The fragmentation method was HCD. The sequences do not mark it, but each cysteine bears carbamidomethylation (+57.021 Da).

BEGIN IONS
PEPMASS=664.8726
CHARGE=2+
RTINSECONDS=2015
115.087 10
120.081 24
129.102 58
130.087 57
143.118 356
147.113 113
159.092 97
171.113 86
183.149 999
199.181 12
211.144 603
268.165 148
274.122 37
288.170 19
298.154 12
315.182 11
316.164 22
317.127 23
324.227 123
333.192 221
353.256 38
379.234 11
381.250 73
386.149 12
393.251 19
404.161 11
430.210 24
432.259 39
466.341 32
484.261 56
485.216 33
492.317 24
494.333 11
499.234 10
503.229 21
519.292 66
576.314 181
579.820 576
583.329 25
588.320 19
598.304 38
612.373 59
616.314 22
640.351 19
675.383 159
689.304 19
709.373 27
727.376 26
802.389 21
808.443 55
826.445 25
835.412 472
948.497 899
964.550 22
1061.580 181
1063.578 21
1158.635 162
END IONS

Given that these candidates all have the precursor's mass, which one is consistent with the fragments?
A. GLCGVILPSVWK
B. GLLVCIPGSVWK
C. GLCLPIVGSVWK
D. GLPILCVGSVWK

Candidate D: GLPILCVGSVWK. Match counts for b and y ions: 7 for A, 8 for B, 9 for C and 15 for D.

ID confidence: 99%
Fragment matches: 129.102 (y1-H2O), 130.087 (y1-NH3), 143.118 (a2), 147.113 (y1), 159.092 (immonium W), 171.113 (b2), 183.149 (int(LP-CO)), 211.144 (int(LP)), 268.165 (b3), 274.122 (int(LC)), 315.182 (y2-H2O), 316.164 (y2-NH3), 317.127 (int(CVG)), 324.227 (int(LPI)), 333.192 (y2), 353.256 (a4), 381.250 (b4), 404.161 (int(CVGS)), 430.210 (int(LCVG)), 432.259 (y3), 466.341 (a5), 484.261 (int(PILC)), 494.333 (b5), 519.292 (y4), 576.314 (y5), 579.820 (y10^2+), 583.329 (int(PILCV)), 640.351 (int(PILCVG)), 675.383 (y6), 835.412 (y7), 948.497 (y8), 1061.580 (y9), 1158.635 (y10)